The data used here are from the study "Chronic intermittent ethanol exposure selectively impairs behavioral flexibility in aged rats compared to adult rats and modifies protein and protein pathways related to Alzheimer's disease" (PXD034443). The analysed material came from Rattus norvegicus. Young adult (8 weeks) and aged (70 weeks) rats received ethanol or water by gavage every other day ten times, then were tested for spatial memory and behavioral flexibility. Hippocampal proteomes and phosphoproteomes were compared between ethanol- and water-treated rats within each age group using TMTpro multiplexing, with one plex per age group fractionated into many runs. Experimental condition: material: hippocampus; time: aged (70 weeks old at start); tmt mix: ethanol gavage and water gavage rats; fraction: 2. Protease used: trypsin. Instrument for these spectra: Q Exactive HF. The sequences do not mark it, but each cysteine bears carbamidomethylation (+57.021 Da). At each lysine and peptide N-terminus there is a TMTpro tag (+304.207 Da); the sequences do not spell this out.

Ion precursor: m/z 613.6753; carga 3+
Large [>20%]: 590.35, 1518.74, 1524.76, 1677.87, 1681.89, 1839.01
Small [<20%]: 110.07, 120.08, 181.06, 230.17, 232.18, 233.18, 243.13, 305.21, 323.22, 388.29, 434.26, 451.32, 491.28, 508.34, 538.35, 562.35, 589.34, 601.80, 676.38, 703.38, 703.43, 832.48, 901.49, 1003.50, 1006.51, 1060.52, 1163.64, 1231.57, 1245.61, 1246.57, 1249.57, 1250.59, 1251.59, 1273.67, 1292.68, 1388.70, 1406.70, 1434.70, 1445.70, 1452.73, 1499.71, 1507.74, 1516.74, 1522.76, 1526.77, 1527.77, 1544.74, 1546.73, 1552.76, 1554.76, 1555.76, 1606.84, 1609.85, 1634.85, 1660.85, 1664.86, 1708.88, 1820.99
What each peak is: no assignments
Likeliest peptide: no peptide assigned
Measured neutral mass: 1838.004 Da